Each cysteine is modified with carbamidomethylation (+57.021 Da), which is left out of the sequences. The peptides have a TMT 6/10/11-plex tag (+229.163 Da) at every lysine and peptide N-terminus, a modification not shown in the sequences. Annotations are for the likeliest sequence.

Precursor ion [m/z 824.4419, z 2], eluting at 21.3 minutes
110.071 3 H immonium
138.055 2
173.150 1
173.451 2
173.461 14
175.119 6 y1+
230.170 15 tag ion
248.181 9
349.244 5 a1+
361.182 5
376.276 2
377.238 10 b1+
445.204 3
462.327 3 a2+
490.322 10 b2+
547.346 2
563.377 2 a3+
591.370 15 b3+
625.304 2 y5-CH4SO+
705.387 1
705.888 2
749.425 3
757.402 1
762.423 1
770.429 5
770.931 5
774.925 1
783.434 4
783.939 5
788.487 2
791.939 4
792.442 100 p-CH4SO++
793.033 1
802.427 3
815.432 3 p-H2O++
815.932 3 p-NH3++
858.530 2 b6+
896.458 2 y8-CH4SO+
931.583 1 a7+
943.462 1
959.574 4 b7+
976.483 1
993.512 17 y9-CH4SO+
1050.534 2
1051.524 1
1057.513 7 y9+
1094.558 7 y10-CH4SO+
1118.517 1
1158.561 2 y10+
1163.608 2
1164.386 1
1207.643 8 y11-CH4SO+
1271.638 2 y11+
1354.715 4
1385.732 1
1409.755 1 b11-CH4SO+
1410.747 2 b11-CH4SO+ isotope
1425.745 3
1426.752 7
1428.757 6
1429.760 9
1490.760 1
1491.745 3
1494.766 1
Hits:
1. FLTPGLTHTM(ox)ER | 99%
PTMs: oxidation on M10 | Calculated mass: 1646.8653 Da | Mass error: +2.4 ppm | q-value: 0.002 | Protein match: Sperm microtubule inner protein 6 (SPMIP6, Q8NCR6) | Protein positions: 42-53 | Taxon: Homo sapiens | Precursor neutral mass: 1646.869 Da | Order taken from the database: P4-L6, H8-E11

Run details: The biological source of the sample is Homo sapiens. Experimental condition: material: sperm from semen; clinical group: normal. Protease: trypsin. Which instrument and fragmentation? Orbitrap Fusion and HCD.